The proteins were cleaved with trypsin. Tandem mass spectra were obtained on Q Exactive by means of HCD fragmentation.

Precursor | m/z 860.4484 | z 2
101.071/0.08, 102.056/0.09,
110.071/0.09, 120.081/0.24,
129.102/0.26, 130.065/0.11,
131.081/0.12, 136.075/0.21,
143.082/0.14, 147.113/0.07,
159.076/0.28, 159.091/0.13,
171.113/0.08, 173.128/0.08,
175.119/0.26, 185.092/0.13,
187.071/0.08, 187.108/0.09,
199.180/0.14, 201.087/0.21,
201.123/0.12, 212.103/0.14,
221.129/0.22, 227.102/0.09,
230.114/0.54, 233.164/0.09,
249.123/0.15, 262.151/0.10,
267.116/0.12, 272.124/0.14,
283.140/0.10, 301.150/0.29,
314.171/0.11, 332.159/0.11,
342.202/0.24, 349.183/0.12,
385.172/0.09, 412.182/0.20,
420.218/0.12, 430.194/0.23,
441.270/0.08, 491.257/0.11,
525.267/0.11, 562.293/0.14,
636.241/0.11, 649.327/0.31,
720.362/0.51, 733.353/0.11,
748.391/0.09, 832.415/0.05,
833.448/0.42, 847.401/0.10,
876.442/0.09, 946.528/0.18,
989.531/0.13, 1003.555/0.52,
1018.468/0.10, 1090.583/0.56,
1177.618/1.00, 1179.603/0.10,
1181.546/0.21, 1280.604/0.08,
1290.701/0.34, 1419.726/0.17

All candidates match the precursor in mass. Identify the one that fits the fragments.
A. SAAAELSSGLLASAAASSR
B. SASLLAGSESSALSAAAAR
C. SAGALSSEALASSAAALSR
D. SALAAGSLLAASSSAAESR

The answer is A, SAAAELSSGLLASAAASSR. In terms of matched b and y ions, the counts are 18 for A, 2 for B, 5 for C and 4 for D.

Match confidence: very high, 99%
Labelled peaks: y1 175.119, y2 262.151, y3 349.183, y4 420.218, y5 491.257, y6 562.293, y7 649.327, y8 720.362, y9 833.448, y10 946.528, y11 1003.555, y12 1090.583, y13 1177.618, y14 1290.701, b2 159.076, b3 230.114, b4 301.150, b5 430.194, y3-NH3 332.159, b3-H2O 212.103, b4-H2O 283.140, b5-H2O 412.182, b6-H2O 525.267, a2 131.081, internal AA 143.082, internal GL 171.113, internal LS-CO 173.128, internal AE 201.087, internal LS 201.123, internal AAE 272.124, internal AEL 314.171, E immonium 102.056